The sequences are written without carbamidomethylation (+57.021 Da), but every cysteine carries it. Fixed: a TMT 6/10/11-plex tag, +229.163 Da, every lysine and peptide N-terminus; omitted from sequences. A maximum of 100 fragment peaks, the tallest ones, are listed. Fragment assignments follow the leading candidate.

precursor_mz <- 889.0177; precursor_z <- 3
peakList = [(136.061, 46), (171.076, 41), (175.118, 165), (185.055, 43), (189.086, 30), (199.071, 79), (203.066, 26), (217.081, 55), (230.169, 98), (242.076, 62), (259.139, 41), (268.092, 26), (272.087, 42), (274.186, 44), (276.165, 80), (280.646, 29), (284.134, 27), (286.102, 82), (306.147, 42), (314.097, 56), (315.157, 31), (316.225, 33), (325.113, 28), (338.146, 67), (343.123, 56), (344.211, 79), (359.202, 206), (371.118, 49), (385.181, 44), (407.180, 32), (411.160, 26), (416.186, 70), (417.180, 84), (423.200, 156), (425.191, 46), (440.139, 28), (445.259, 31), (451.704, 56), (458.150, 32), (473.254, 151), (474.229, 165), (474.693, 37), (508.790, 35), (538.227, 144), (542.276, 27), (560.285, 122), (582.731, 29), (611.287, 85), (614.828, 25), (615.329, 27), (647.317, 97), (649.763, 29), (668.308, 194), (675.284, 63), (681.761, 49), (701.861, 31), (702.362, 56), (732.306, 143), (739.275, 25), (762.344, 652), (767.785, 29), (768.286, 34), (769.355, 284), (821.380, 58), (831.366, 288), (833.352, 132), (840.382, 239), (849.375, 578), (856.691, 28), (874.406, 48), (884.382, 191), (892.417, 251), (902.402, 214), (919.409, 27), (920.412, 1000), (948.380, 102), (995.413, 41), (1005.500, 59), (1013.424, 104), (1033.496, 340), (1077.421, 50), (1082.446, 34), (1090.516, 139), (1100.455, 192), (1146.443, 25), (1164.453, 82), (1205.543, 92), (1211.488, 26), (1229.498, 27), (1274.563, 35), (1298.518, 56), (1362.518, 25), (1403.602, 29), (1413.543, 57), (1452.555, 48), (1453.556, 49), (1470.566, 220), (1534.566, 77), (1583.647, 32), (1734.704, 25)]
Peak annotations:
- 175.118: y1 +R
- 276.165: y2 +T
- 423.200: y3 +M[Oxidation]
- 538.227: y4 +D
- 675.284: y5 +H
- 338.146: y5²⁺
- 732.306: y6 +G
- 833.352: y7 +T
- 417.180: y7²⁺
- 948.380: y8 +D
- 474.693: y8²⁺
- 1077.421: y9 +E
- 1164.453: y10 +S
- 582.731: y10²⁺
- 344.211: b1 +N
- 473.254: b2 +E
- 560.285: b3 +S
- 647.317: b4 +S
- 762.344: b5 +D
- 849.375: b6 +S
- 920.412: b7 +A
- 1033.496: b8 +L
- 1090.516: b9 +G
- 1205.543: b10 +D
- 259.139: y2-NH3
- 359.202: y3-CH4SO
- 474.229: y4-CH4SO
- 611.287: y5-CH4SO
- 306.147: y5-CH4SO²⁺
- 668.308: y6-CH4SO
- 769.355: y7-CH4SO
- 385.181: y7-CH4SO²⁺
- 884.382: y8-CH4SO
- 1013.424: y9-CH4SO
- 1100.455: y10-CH4SO
- 1146.443: y10-H2O
- 1229.498: y11-CH4SO
- 1362.518: y12-H3PO4
- 681.761: y12-H3PO4²⁺
- 739.275: y13-H3PO4²⁺
- 1534.566: y14-H3PO4
- 767.785: y14-H3PO4²⁺
- 542.276: b3-H2O
- 831.366: b6-H2O
- 902.402: b7-H2O
- 1274.563: b11-H3PO4
- 1403.602: b12-H3PO4
- 1734.704: b15-H3PO4
- 445.259: a2
- 821.380: a6
- 892.417: a7
- 1005.500: a8
- 185.055: int. SD-H2O
- 189.086: int. ES-CO
- 199.071: int. ES-H2O
- 203.066: int. SD
- 217.081: int. ES
- 411.160: int. DTGH
- 230.169: cleaved tag
- 768.286: y14-H3PO4²⁺ M+1
Matches:
#1 NESSDSALGDS[Phospho]ESEDTGHDM[Oxidation]TR (prob. 0.95)
Mods: phosphorylation on S11 and oxidation on M20 | Calculated monoisotopic mass: 2664.0333 Da | Precursor error: -0.8 ppm | Share of listed intensity explained: 79% | Backbone bonds with an ion: 20 of 21 | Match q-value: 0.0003 | From protein: Folliculin-interacting protein 1 (FNIP1, Q8TF40) | Species: Homo sapiens

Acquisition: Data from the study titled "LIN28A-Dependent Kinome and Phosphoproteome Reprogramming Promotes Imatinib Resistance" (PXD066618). Species: Homo sapiens. Conditions of this sample: material: cells; medium: IMDM with GlutaMAX and 10% fetal bovine serum; extract: pSer/pThr phosphopeptides (Ti4+-IMAC). For digestion, trypsin was used. Spectra were acquired by HCD fragmentation; the instrument was Q Exactive Plus.